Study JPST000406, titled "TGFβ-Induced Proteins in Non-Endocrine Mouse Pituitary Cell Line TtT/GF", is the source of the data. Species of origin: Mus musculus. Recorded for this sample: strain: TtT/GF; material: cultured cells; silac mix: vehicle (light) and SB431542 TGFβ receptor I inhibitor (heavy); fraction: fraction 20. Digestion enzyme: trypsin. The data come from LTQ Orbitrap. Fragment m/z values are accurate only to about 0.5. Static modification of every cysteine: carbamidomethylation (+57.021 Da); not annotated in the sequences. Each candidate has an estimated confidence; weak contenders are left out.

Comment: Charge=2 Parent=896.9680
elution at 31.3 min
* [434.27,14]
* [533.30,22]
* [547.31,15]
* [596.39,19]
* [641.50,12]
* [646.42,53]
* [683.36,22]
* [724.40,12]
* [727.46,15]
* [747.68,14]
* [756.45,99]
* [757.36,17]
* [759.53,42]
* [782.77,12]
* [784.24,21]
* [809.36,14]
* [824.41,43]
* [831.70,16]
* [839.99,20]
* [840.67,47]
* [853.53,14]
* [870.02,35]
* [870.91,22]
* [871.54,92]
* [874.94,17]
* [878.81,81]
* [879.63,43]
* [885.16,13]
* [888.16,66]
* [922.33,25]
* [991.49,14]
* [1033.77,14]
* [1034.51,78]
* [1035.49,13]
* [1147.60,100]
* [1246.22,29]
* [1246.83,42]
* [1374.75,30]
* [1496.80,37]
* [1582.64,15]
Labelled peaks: 596.39 [y7], 683.36 [y8 +S], 871.54 [y10 +ST], 1034.51 [y11 +Y], 1147.60 [y12 +L], 1246.83 [y13 +V], 1374.75 [y14 +Q], 756.45 [y15^2+ +H], 840.67 [y17^2+ +PA], 547.31 [b5], 646.42 [b6 +V], 759.53 [b7 +L], 1496.80 [b15], 853.53 [y10-H2O], 831.70 [y17-H2O^2+], 991.49 [b9-H2O], 888.16 [precursor-H2O^2+], 1035.49 [y11 iso1]
Ranking:
1. IPAHQVLYSTSGGNASGK(+6.02), secure, 99%
Mods: a heavy SILAC label on K18 | Molecular formula: C71[13C]6H123N23O26 | Precursor mass error: +0.2 ppm | Bonds covered: 10 of 17 | Species: Mus musculus | Residues the ladder does not order: P2-A3, S9-T10, G12-A15, S16-K18